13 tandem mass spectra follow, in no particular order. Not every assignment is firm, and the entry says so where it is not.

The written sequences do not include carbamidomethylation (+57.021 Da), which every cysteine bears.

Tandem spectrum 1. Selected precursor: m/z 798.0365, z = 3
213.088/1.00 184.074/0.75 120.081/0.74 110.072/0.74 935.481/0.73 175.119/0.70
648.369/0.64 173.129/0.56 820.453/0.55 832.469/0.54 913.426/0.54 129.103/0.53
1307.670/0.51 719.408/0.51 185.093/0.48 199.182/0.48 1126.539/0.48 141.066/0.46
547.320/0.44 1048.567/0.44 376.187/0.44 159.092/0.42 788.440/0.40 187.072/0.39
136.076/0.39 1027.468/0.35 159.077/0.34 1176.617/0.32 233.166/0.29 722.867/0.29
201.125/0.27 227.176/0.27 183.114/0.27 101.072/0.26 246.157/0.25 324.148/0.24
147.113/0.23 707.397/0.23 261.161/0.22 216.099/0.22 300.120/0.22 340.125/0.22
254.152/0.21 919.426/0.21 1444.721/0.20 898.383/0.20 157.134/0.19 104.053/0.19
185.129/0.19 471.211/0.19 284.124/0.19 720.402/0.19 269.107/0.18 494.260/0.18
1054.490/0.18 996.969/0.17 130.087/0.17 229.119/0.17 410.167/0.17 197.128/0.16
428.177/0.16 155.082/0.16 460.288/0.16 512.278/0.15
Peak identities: Imm-F = 120.081 | Imm-H = 110.072 | y9 = 935.481 | y1 = 175.119 | y6 = 648.369 | y8 = 820.453 | y12 = 1307.670 | y7 = 719.408 | y5 = 547.320 | y10 = 1048.567 | Imm-W = 159.092 | b2 = 187.072 | a2 = 159.077 | y11 = 1176.617 | y13++ = 722.867 | Imm-Q = 101.072 | int. PDS = 300.120 | y13 = 1444.721 | Imm-M = 104.053 | int. FWH = 471.211 | b3 = 284.124 | y18++ = 1054.490 | y17++ = 996.969 | int. PDSQ = 428.177 | y4 = 460.288
Leading candidate: ADPDSQFWHMQLDTATSALTR selected as M+1, secure, 98%
Molecular formula: C103H155N29O35S; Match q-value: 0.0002; Order taken from the database: A1-D2, S5-W8, A18-T20

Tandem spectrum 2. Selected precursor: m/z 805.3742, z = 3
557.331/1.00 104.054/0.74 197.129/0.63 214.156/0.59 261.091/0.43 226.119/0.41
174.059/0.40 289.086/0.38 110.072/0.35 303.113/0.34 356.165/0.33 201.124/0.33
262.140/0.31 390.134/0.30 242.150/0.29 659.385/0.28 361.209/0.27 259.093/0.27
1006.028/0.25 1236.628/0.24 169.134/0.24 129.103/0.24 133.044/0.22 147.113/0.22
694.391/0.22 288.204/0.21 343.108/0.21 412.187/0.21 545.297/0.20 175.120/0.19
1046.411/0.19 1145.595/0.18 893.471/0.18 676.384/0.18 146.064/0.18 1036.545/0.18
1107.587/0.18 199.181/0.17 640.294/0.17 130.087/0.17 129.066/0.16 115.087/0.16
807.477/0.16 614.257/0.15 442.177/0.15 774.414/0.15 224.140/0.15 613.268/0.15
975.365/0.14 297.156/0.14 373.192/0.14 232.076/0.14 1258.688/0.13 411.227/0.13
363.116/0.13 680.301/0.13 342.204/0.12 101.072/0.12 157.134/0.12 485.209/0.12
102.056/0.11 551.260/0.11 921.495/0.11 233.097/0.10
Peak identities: y5 = 557.331 | Imm-M = 104.054 | int. PV = 197.129 | a2 = 214.156 | int. ME = 261.091 | Imm-H = 110.072 | int. CAA = 303.113 | b3-NH3 = 356.165 | y2 = 262.140 | int. MEE = 390.134 | b2 = 242.150 | y3 = 361.209 | int. EE = 259.093 | y11 = 1236.628 | int. PV-CO = 169.134 | y1-H2O = 129.103 | Imm-C(cam) = 133.044 | y1 = 147.113 | y6 = 694.391 | b9-H2O = 1046.411 | y6-H2O = 676.384 | y9 = 1036.545 | y10 = 1107.587 | y1-NH3 = 130.087 | y7 = 807.477 | b5-NH3 = 614.257 | b2-H2O = 224.140 | b5-H2O = 613.268 | b3 = 373.192 | int. CA = 232.076 | int. PVVD = 411.227 | int. MCA = 363.116 | a1 = 101.072 | b4-NH3 = 485.209 | Imm-E = 102.056 | int. ME-CO = 233.097
Leading candidate: QLMEEMCAAIEANDIHPVVDK selected as M+1, secure, 99%
Molecular formula: C101H165N27O35S3; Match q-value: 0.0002; Order taken from the database: Q1-L2, E4-I10, N13-D14, P17-V18

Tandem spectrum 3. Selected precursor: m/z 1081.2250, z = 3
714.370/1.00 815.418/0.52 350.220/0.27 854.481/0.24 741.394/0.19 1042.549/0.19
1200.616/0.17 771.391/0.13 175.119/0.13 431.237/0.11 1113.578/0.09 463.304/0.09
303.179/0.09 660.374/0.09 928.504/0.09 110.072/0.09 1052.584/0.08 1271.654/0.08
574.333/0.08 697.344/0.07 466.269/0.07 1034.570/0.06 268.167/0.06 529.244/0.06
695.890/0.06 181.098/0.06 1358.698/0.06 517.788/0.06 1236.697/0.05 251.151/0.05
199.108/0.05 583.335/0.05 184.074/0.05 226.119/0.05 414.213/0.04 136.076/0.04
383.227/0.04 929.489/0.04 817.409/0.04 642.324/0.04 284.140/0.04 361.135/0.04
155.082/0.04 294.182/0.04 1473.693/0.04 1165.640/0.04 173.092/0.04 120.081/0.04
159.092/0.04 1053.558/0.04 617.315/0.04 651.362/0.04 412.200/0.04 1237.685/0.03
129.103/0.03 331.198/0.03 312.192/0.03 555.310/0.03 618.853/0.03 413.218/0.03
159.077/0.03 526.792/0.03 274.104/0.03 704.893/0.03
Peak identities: y5 = 714.370 | y6 = 815.418 | b3 = 350.220 | b7 = 854.481 | b6 = 741.394 | y8 = 1042.549 | y10 = 1200.616 | y1 = 175.119 | y3 = 431.237 | y9 = 1113.578 | b4 = 463.304 | y2 = 303.179 | b12-H2O++ = 660.374 | y7 = 928.504 | Imm-H = 110.072 | b9 = 1052.584 | y11 = 1271.654 | b10-H2O++ = 574.333 | y5-NH3 = 697.344 | b9-H2O = 1034.570 | int. HIYD = 529.244 | b13-H2O++ = 695.890 | int. PT-H2O = 181.098 | y12 = 1358.698 | b9-H2O++ = 517.788 | b11 = 1236.697 | int. HI = 251.151 | int. PT = 199.108 | b10++ = 583.335 | y3-NH3 = 414.213 | Imm-Y = 136.076 | int. PTLA = 383.227 | int. PW = 284.140 | int. SSAD = 361.135 | int. AT-H2O = 155.082 | int. LPT-H2O = 294.182 | y13 = 1473.693 | int. AT = 173.092 | Imm-W = 159.092 | y4 = 617.315 | int. PWQ = 412.200 | int. LPT = 312.192 | b11++ = 618.853 | int. SA = 159.077 | b9++ = 526.792 | int. SAD = 274.104 | b13++ = 704.893
Leading candidate: LVHIYDLPTLATALSSADSASANITPWQQR selected as M+2, secure, 99%
Molecular formula: C144H227N39O46; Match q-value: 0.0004; Order taken from the database: L1-H3, Y5-D6, P8-T9, T12-A13, L14-A17

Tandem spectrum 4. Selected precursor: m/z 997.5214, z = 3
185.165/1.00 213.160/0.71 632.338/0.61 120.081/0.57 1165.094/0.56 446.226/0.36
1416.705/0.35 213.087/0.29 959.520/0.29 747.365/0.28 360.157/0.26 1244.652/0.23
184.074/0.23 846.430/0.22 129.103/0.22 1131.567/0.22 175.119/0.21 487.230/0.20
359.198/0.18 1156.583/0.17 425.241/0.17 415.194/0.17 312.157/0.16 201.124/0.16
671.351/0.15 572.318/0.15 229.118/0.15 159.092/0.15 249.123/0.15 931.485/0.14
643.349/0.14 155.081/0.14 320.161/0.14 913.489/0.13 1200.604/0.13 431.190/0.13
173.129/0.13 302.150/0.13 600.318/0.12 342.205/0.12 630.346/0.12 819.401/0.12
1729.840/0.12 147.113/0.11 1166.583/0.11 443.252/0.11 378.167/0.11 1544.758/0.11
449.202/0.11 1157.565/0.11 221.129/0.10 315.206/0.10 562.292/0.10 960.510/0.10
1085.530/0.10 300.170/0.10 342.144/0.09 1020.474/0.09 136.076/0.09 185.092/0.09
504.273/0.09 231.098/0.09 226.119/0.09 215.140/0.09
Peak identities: a2 = 185.165 | b2 = 213.160 | y5 = 632.338 | Imm-F = 120.081 | y22++ = 1165.094 | y13 = 1416.705 | int. ET-H2O = 213.087 | y8 = 959.520 | y6 = 747.365 | int. ETF-H2O = 360.157 | y11 = 1244.652 | y7 = 846.430 | y10 = 1131.567 | y1 = 175.119 | int. PGFGQ = 487.230 | y22-NH3++ = 1156.583 | b4-H2O = 425.241 | int. NKGD = 415.194 | int. LS = 201.124 | b5-H2O = 572.318 | int. VE = 229.118 | int. TF = 249.123 | b6-H2O = 643.349 | int. PG = 155.081 | int. TFA = 320.161 | y23++ = 1200.604 | int. LS-CO = 173.129 | int. PGF = 302.150 | int. PGFGQL = 600.318 | b3 = 342.205 | b4 = 443.252 | int. ETF = 378.167 | int. ETFA = 449.202 | int. TF-CO = 221.129 | int. NKG = 300.170 | y4 = 504.273 | int. ET = 231.098 | int. APG = 226.119
Leading candidate: LVETFAPGFGQLANKGDLGDIVDQELSR selected as M+1, secure, 99%
Molecular formula: C132H209N35O44; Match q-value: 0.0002; Order taken from the database: L1-V2, P7-K15, G16-D17, G19-D20, E25-S27

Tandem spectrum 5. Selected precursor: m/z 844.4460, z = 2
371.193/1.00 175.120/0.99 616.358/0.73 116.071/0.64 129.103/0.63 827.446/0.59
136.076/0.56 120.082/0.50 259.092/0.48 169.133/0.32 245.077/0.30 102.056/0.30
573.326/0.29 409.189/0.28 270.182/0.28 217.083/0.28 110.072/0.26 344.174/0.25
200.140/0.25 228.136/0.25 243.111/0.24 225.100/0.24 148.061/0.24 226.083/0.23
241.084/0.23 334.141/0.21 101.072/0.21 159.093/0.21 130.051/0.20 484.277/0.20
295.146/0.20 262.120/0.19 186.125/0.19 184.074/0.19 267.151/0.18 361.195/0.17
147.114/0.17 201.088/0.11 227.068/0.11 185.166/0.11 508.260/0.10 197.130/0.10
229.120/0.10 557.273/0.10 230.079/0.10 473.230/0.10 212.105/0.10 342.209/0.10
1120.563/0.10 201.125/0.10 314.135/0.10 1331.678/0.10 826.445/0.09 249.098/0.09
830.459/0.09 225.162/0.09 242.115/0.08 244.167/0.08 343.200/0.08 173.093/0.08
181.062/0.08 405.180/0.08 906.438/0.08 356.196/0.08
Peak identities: a2 = 129.103 | y5 = 573.326 | b3 = 270.182 | y1 = 147.114 | y11-NH3++ = 557.273 | y8 = 830.459
Leading candidate: VGLVGMNDAGVTPTDLK selected as M+1, uncertain, 40%

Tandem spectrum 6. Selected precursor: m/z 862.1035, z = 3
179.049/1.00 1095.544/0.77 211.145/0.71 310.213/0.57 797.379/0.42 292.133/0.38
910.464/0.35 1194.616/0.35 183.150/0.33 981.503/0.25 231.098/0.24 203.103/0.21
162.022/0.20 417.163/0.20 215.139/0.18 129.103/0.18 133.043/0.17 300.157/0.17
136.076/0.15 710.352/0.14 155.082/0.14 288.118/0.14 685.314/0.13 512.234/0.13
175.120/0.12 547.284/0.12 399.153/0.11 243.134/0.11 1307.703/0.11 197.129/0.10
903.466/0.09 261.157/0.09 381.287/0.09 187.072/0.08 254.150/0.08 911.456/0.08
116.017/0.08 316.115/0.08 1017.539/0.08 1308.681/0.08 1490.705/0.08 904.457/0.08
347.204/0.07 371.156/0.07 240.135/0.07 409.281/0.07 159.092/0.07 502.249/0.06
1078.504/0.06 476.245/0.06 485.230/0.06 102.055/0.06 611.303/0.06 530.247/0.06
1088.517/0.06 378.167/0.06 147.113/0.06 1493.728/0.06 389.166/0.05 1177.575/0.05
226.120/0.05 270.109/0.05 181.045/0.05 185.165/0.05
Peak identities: b2 = 211.145 | b3 = 310.213 | a2 = 183.150 | y1-H2O = 129.103 | y2 = 261.157 | a4 = 381.287 | b4 = 409.281 | Imm-W = 159.092 | Imm-E = 102.055 | y19++ = 1088.517 | y1 = 147.113
Leading candidate: PLVVPGVTTN(deam)DPTVQKTEEWMNK, uncertain, 40%; or PLVVPGVTTNDPTVQ(deam)KTEEWMNK, outside chance, 10%

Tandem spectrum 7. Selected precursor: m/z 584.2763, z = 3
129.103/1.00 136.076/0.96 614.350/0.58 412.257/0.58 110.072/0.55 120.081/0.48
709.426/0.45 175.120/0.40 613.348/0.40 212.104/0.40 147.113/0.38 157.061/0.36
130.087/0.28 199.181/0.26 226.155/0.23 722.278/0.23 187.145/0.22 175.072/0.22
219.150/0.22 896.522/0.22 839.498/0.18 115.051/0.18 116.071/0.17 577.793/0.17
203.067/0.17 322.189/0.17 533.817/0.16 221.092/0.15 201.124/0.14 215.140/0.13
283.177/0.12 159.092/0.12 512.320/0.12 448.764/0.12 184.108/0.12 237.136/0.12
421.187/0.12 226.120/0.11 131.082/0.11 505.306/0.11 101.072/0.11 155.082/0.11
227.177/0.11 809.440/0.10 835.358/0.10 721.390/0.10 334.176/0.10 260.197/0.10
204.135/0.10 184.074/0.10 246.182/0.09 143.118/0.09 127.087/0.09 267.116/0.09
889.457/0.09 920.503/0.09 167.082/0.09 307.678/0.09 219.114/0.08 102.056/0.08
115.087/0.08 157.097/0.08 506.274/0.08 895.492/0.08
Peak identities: y1-H2O = 129.103 | Imm-Y = 136.076 | Imm-H = 110.072 | y1 = 147.113 | y1-NH3 = 130.087 | a2 = 175.072 | y10++ = 577.793 | b2 = 203.067 | Imm-Q = 101.072 | y2 = 260.197 | y8 = 889.457
Leading candidate: SDYMVHQDDASLQIK selected as M+1, favoured, 75%

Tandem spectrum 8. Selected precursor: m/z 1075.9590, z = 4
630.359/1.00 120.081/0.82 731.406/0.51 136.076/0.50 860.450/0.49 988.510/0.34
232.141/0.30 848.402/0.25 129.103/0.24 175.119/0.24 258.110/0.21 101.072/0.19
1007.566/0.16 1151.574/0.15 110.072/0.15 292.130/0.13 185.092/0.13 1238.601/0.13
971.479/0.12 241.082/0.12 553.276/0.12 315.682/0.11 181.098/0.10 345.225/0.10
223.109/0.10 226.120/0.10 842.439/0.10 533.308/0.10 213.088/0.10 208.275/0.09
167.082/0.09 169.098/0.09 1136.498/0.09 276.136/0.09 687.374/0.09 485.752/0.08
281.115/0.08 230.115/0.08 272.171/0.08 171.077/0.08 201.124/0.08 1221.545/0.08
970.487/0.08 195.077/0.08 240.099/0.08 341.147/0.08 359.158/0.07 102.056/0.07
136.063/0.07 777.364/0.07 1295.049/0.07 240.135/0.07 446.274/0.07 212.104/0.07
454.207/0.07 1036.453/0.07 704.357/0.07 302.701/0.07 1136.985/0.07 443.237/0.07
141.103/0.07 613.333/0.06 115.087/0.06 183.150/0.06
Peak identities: y6 = 630.359 | Imm-F = 120.081 | y7 = 731.406 | Imm-Y = 136.076 | y8 = 860.450 | y9 = 988.510 | y2 = 232.141 | b9 = 848.402 | y1 = 175.119 | int. QE = 258.110 | Imm-Q = 101.072 | y10 = 1151.574 | Imm-H = 110.072 | int. YQ = 292.130 | int. PS = 185.092 | y11 = 1238.601 | y9-NH3 = 971.479 | b6 = 553.276 | y6++ = 315.682 | y3 = 345.225 | y8-H2O = 842.439 | y5 = 533.308 | int. PS-H2O = 167.082 | int. AP = 169.098 | int. FQ = 276.136 | y9-H2O++ = 485.752 | b3 = 230.115 | y9-H2O = 970.487 | int. QE-H2O = 240.099 | int. QET-H2O = 341.147 | int. QET = 359.158 | Imm-E = 102.056 | b8 = 777.364 | y4 = 446.274 | b3-H2O = 212.104 | b5 = 454.207 | int. AP-CO = 141.103 | y6-NH3 = 613.333
Leading candidate: SAASHVSHAPS(ph)VSDTDDTGHEAETSFQETSYQETPSTLGR selected as M+1, outside chance, 25%; or SAASHVSHAPSVS(ph)DTDDTGHEAETSFQETSYQETPSTLGR selected as M+1, outside chance, 20%; or SAASHVSHAPSVSDTDDTGHEAETS(ph)FQETSYQETPSTLGR selected as M+1, outside chance, 10%; or SAASHVSHAPSVSDT(ph)DDTGHEAETSFQETSYQETPSTLGR selected as M+1, outside chance, 10%
The peaks do not settle the modification site.

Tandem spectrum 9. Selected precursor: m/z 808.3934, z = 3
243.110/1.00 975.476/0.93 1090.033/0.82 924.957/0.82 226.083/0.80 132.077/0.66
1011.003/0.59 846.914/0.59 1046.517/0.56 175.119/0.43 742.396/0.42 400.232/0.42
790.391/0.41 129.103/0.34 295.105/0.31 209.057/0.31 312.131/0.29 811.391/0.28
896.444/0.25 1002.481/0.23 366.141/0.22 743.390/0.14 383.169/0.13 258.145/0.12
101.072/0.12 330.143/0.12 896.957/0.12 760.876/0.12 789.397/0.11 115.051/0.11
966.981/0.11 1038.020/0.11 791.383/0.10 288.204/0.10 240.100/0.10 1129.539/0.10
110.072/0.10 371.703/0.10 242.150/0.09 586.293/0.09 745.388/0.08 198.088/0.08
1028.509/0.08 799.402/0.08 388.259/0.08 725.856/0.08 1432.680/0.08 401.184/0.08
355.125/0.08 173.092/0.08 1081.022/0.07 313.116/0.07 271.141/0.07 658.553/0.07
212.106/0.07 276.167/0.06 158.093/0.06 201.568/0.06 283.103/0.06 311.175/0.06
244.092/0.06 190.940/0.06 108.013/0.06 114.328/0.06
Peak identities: b2 = 243.110 | y20++ = 975.476 | y23++ = 1090.033 | y19++ = 924.957 | b2-NH3 = 226.083 | y21++ = 1011.003 | y17++ = 846.914 | y22++ = 1046.517 | y1 = 175.119 | y7 = 742.396 | y4 = 400.232 | b3-H2O = 312.131 | y16++ = 811.391 | y18++ = 896.444 | b21-H2O++ = 1002.481 | b4-H2O = 383.169 | int. TGV = 258.145 | Imm-Q = 101.072 | b3 = 330.143 | y15++ = 760.876 | y20-NH3++ = 966.981 | y22-NH3++ = 1038.020 | y11-NH3 = 1129.539 | y7++ = 371.703 | y6 = 586.293 | y14-NH3 = 1432.680 | b4 = 401.184 | int. AT = 173.092 | y23-H2O++ = 1081.022 | b3-NH3 = 313.116 | y1-NH3 = 158.093
Leading candidate: NQSAATGVATATTTSTTDRGEAGPR selected as M+2, secure, 99%
Molecular formula: C95H161N33O41; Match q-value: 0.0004; Order taken from the database: N1-Q2, A11-D18, G20-E21, A22-P24

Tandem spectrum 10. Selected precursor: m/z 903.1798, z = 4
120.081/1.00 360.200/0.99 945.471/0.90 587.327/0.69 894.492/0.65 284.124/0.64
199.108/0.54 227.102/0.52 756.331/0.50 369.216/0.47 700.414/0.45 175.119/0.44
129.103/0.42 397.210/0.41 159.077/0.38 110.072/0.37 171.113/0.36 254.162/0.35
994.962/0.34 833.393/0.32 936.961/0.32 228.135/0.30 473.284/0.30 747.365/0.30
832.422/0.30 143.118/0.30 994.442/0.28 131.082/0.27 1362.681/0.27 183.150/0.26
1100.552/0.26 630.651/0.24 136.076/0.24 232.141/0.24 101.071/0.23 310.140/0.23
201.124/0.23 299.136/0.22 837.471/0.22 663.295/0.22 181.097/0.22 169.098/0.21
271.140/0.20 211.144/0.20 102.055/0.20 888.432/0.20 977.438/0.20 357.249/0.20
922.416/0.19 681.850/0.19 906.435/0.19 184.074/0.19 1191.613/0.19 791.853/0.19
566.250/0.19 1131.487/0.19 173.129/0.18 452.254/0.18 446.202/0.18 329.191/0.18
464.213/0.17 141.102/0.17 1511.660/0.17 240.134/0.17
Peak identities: Imm-F = 120.081 | y4 = 360.200 | y19-H3PO4++ = 945.471 | y6 = 587.327 | y9 = 894.492 | int. PEG = 284.124 | int. PE-CO = 199.108 | int. PE = 227.102 | y7 = 700.414 | y1 = 175.119 | int. GLPE = 397.210 | b2 = 159.077 | Imm-H = 110.072 | int. AV = 171.113 | int. LN = 228.135 | y5 = 473.284 | y15-H3PO4++ = 747.365 | y17-H3PO4++ = 832.422 | int. AV-CO = 143.118 | a2 = 131.082 | y14-H3PO4 = 1362.681 | int. LP-CO = 183.150 | y2 = 232.141 | int. SL = 201.124 | b4-H2O = 299.136 | y8 = 837.471 | int. LP = 211.144 | Imm-E = 102.055 | b9 = 922.416 | y14-H3PO4++ = 681.850 | int. SL-CO = 173.129 | b5-H2O = 446.202 | b5 = 464.213
Leading candidate: SATGFSELEASSLAVGLPEGLMGNS(ph)EVGHLNIGAGR selected as M+2, probable, 90%
Molecular formula: C150H244N43O56PS; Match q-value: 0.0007; Order taken from the database: S1-A2, T3-F5, S6-E9, A10-V27, G33-A34

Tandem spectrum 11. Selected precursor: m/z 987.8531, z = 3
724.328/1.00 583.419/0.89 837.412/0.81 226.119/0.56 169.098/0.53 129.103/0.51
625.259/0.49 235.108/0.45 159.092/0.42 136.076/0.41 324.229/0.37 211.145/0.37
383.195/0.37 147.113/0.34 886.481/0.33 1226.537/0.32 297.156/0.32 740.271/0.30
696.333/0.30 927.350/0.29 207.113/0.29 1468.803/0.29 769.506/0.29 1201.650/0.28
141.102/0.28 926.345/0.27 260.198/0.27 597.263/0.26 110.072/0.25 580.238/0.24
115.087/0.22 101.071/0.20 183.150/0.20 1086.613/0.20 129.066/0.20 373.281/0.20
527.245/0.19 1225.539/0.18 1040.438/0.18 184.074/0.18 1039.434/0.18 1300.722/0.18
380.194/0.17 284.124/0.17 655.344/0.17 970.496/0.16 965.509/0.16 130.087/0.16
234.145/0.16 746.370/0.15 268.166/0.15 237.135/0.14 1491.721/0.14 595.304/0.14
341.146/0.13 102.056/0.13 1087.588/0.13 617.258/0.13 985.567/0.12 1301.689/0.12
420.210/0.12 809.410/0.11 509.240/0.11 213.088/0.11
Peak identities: b7 = 724.328 | y5 = 583.419 | b8 = 837.412 | int. PQ = 226.119 | int. PA = 169.098 | y1-H2O = 129.103 | b6 = 625.259 | Imm-W = 159.092 | int. PLL = 324.229 | int. PL = 211.145 | int. PAVD = 383.195 | y1 = 147.113 | int. PQA = 297.156 | a7 = 696.333 | y13 = 1468.803 | y6 = 769.506 | y10 = 1201.650 | int. PA-CO = 141.102 | y2 = 260.198 | a6 = 597.263 | Imm-H = 110.072 | a2 = 101.071 | int. PL-CO = 183.150 | y9 = 1086.613 | b2 = 129.066 | y3 = 373.281 | int. PQATE = 527.245 | y11 = 1300.722 | b9 = 965.509 | y1-NH3 = 130.087 | b14++ = 746.370 | int. PAV = 268.166 | int. HV = 237.135 | b4-H2O = 341.146 | Imm-E = 102.056 | y8 = 985.567
Leading candidate: GAETEHVIKPQATEPAVDTSEWPLLLK selected as M+2, secure, 98%
Molecular formula: C133H211N33O43; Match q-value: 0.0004; Order taken from the database: G1-A2, E3-H6, P10-E14, P15-A16, S20-E21, P23-L24

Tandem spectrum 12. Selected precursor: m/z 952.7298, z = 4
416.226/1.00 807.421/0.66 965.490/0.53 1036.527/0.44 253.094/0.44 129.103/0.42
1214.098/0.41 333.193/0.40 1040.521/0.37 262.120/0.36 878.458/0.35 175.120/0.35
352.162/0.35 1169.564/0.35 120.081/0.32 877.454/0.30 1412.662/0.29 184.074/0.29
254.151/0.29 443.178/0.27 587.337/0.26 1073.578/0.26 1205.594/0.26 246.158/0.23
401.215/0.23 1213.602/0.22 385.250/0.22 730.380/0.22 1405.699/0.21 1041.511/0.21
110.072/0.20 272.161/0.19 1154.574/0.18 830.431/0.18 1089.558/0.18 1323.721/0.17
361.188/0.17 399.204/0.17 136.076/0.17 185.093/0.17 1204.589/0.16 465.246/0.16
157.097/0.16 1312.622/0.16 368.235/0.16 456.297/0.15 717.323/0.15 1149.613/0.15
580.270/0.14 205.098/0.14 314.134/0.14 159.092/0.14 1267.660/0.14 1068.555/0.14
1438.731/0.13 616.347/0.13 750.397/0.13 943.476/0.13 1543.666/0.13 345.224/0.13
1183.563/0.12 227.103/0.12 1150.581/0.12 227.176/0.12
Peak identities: y7 = 807.421 | y9 = 965.490 | y10 = 1036.527 | y23++ 13C = 1214.098 | y8 = 878.458 | y1 = 175.120 | Imm-F = 120.081 | int. PGV = 254.151 | b4 = 443.178 | y5 = 587.337 | y23++ = 1213.602 | Imm-H = 110.072 | int. LAS = 272.161 | b11 = 1154.574 | Imm-Y = 136.076 | b2 = 185.093 | y23-H2O++ = 1204.589 | a2 = 157.097 | y3-NH3 = 368.235 | y4 = 456.297 | y11 = 1149.613 | b3 = 314.134 | b12 = 1267.660 | y6 = 750.397
Leading candidate: SPEEVANADKLILPGVGHFGHCLSQLASAGYMAPIR selected as M+2, uncertain, 50%; or SPEEVANADKLILPGVGHFGHCLSQ(deam)LASAGYMAPIR selected as M+1, outside chance, 35%
The 1 Da shift has two readings: isotope or deamidation.

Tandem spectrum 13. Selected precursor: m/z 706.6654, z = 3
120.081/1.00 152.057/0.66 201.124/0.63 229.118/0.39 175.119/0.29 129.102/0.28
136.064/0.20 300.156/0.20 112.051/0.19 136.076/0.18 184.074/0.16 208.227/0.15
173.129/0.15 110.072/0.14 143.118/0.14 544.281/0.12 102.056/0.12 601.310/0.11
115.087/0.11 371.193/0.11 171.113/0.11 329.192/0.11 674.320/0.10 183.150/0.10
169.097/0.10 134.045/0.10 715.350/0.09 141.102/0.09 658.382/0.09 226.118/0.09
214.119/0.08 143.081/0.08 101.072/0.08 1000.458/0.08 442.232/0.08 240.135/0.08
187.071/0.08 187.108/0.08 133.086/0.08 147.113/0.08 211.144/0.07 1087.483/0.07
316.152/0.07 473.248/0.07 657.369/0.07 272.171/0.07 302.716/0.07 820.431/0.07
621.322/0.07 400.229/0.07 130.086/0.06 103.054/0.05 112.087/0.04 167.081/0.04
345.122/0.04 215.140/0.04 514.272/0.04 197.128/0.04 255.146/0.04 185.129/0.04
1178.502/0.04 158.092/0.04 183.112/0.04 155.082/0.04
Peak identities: Imm-Y = 136.076 | Imm-H = 110.072 | y6 = 544.281 | y7++ = 329.192 | y5 = 473.248 | y7 = 657.369 | y8 = 820.431 | Imm-R-NH3 = 112.087 | b4++ = 255.146
Leading candidate: HRSKS(ph)PS(ph)LLMYLAGGRPS selected as M+1, outside chance, 30%; or HRS(ph)KS(ph)PSLLMYLAGGRPS selected as M+1, outside chance, 10%; or HRS(ph)KSPS(ph)LLMYLAGGRPS selected as M+1, outside chance, 5%
The peaks do not settle the modification site.

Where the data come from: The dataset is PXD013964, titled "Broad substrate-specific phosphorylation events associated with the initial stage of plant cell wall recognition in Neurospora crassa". The sample was prepared from Neurospora crassa. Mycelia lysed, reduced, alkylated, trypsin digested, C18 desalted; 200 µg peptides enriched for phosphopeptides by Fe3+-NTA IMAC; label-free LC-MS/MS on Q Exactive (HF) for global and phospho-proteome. Digestion: trypsin.